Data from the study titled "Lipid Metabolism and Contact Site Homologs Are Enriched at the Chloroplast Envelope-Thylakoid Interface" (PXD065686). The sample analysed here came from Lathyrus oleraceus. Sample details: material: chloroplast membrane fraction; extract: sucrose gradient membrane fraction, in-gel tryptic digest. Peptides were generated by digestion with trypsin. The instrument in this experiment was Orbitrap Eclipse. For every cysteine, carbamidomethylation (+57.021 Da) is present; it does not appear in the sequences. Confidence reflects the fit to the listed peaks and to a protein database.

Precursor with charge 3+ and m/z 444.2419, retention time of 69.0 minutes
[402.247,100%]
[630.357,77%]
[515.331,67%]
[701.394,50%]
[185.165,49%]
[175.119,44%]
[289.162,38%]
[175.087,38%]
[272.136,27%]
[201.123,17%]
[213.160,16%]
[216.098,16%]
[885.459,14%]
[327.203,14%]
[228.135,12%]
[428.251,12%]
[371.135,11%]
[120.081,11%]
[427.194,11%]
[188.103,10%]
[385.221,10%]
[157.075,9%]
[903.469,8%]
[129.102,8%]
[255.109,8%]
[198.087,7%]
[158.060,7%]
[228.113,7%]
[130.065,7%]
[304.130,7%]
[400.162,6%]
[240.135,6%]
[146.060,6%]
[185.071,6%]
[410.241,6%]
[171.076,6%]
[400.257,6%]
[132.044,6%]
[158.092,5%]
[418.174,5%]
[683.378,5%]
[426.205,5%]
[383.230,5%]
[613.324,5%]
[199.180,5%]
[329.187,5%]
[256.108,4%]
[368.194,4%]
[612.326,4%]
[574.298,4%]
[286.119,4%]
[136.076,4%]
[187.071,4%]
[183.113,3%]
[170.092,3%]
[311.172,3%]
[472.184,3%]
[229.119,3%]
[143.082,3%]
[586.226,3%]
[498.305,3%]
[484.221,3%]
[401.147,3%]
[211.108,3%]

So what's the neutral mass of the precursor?
Neutral mass: 1329.704 Da; formula: (m/z − 1.00728) × 3.

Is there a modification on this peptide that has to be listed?
Yes, modified as follows: oxidation on W5.

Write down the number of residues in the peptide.
It contains 11 residues.

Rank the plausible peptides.
VINTW[Oxidation]ADIINR, 90%

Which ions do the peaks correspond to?
y1 = 175.12, y2 = 289.16, y3 = 402.25, y4 = 515.33, y5 = 630.36, y6 = 701.39, y7 = 903.47, b2 = 213.16, b3 = 327.20, b4 = 428.25, y1-NH3 = 158.09, y2-NH3 = 272.14, y3-NH3 = 385.22, y4-NH3 = 498.31, y6-H2O = 683.38, y7-H2O = 885.46, b4-H2O = 410.24, a2 = 185.17, a4 = 400.26, internal AD = 187.07, internal NT-CO = 188.10, internal NT-H2O = 198.09, internal DI-CO = 201.12, internal NT = 216.10, internal IN = 228.14, internal DI = 229.12, internal TW[Oxidation]-H2O = 286.12, internal TW[Oxidation] = 304.13, internal NTW[Oxidation]-H2O = 400.16, internal NTW[Oxidation] = 418.17

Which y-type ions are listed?
y1, y2, y3, y4, y5, y6 and y7.

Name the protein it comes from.
Photosystem II protein D1 (psbA, P06585, Pisum sativum), residues 313 to 323 (other genes whose proteins hold it: 2).